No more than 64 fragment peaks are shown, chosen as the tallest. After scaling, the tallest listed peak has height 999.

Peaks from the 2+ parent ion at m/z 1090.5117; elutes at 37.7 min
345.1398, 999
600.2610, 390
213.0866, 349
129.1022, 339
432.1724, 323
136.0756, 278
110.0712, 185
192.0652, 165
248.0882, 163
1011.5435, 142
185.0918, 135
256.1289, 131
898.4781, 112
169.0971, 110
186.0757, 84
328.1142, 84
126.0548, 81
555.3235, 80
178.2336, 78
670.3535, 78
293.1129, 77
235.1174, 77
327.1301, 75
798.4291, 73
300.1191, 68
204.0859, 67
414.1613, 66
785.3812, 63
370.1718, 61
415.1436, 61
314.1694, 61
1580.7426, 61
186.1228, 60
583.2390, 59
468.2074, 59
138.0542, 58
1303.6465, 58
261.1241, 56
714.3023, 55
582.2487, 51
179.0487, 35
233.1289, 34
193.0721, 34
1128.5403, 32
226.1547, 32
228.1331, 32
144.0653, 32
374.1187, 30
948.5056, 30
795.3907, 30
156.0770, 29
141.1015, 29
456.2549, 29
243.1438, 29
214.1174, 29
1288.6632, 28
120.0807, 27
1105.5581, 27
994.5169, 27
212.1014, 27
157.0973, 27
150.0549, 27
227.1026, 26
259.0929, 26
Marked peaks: y2 = 248.0882, y3 = 345.1398, y4 = 432.1724, y6 = 600.2610, y7 = 714.3023, b2 = 214.1174, b4 = 456.2549, b5 = 555.3235, b6 = 670.3535, b7 = 785.3812, b9 = 1011.5435, b11 = 1303.6465, b13 = 1580.7426, y3-H2O = 327.1301, y3-NH3 = 328.1142, y4-H2O = 414.1613, y4-NH3 = 415.1436, y6-H2O = 582.2487, y6-NH3 = 583.2390, b9-NH3 = 994.5169, a2 = 186.1228, internal PA-CO = 141.1015, internal SP-CO = 157.0973, internal PA = 169.0971, internal SP = 185.0918, internal NP = 212.1014, internal PD = 213.0866, internal NK = 243.1438, internal PAS = 256.1289, internal YE = 293.1129, internal SPD = 300.1191, internal NPAS = 370.1718, internal PASPD = 468.2074, Y immonium = 136.0756
First choice: NVNKVDDLIYEYNPASPDN (prob. 0.99)
PTMs: none
Mass error: +0.9 ppm
Matched intensity: 69%
Neutral mass: 2179.009 Da
Stretches of unproven order: N1-V2, N3-K4, Y10-E11, P14-A15, D18-N19

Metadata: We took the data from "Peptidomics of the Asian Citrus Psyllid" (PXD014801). The sample originates from Diaphorina citri. The experiment did not involve protease digestion of the sample. These spectra were measured on Orbitrap Fusion Lumos.